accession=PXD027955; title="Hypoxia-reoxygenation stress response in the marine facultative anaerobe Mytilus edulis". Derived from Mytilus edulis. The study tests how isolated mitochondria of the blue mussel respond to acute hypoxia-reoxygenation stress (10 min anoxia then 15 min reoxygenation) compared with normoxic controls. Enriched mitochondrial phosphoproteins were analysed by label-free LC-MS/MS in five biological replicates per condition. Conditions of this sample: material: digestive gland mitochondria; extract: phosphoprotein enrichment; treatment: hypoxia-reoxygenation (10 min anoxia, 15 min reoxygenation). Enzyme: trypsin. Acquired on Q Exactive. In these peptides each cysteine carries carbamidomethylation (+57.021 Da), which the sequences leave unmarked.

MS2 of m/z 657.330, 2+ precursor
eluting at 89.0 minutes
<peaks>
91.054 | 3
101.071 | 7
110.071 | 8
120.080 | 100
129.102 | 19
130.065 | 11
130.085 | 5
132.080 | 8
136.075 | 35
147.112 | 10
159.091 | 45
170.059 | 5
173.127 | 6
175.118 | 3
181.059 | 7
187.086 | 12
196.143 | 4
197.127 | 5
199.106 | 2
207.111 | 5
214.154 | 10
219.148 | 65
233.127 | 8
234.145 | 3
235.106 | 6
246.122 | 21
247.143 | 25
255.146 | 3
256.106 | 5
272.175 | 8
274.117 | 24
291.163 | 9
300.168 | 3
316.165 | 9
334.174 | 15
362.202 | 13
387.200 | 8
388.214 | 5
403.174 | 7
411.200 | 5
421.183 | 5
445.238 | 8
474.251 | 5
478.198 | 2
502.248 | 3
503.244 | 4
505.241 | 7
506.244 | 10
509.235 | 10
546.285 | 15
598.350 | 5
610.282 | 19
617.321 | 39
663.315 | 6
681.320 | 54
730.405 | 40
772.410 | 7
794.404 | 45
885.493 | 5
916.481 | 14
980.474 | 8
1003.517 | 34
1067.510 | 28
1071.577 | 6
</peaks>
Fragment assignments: y1 +K (147.112), y2 +S (234.145), y3 +G (291.163), y4 +A (362.202), y5 +M[Oxidation] (509.235), y6 +T (610.282), y7 +A (681.320), y8 +L (794.404), y9 +W (980.474), y10 +S (1067.510), b2 +VF (247.143), b3 +S (334.174), y1-H2O (129.102), y1-NH3 (130.085), y5-CH4SO (445.238), y6-CH4SO (546.285), y7-CH4SO (617.321), y7-H2O (663.315), y8-CH4SO (730.405), y9-CH4SO (916.481), y10-CH4SO (1003.517), b3-H2O (316.165), b4-H2O (502.248), a2 (219.148), internal FS-CO (207.111), internal FS (235.106), internal SW-CO (246.122), internal SW-H2O (256.106), internal WL-CO (272.175), internal SW (274.117), internal WL (300.168), internal SWL (387.200), internal FSW-H2O (403.174), internal FSW (421.183), imm(F) (120.080), imm(W) (159.091)
Call: VFSWLATM[Oxidation]AGSK
Match probability: 0.99
Modified residues: oxidation on M8
Molecular formula: C60H92N14O17S
Theoretical neutral mass: 1312.6486 Da
Bond coverage: 10 of 11
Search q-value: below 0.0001